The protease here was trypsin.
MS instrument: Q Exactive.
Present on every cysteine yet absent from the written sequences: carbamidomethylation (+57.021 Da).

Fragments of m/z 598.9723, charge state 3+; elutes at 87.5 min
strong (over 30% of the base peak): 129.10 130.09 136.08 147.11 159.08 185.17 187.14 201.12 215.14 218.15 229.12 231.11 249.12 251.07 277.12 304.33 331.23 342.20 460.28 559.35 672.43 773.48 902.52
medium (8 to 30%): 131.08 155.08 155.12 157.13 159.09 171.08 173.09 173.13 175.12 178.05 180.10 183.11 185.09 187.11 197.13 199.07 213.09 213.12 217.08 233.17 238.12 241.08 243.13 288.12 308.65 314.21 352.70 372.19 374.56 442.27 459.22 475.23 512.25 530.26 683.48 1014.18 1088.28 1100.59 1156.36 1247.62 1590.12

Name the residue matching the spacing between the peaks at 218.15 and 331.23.
Here the gap is 113.08, a match for leucine or isoleucine (L/I) with its residue mass of 113.08.

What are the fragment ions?
147.11  y1
218.15  y2
331.23  y3
460.28  y4
559.35  y5
672.43  y6
773.48  y7
902.52  y8
277.12  b2
129.10  y1-H2O
130.09  y1-NH3
201.12  y2-NH3
314.21  y3-NH3
442.27  y4-H2O
1100.59  y10-H2O
372.19  b3-H2O
459.22  b4-H2O
530.26  b5-H2O
249.12  a2
131.08  internal SA-CO
159.08  internal SA
187.14  internal TL-CO
197.13  internal TL-H2O
199.07  internal ES-H2O
215.14  internal TL
217.08  internal ES
229.12  internal VE
243.13  internal EL
288.12  internal SAE
342.20  internal LVE

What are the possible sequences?
EFLSAESEETLVELAK (prob. 99%)

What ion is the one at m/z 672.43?
It is y6 at m/z 672.43: the last 6 residues (LVELAK), charge 1+.

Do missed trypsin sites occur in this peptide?
Count: 0.

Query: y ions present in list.
y1, y2, y3, y4, y5, y6, y7 and y8.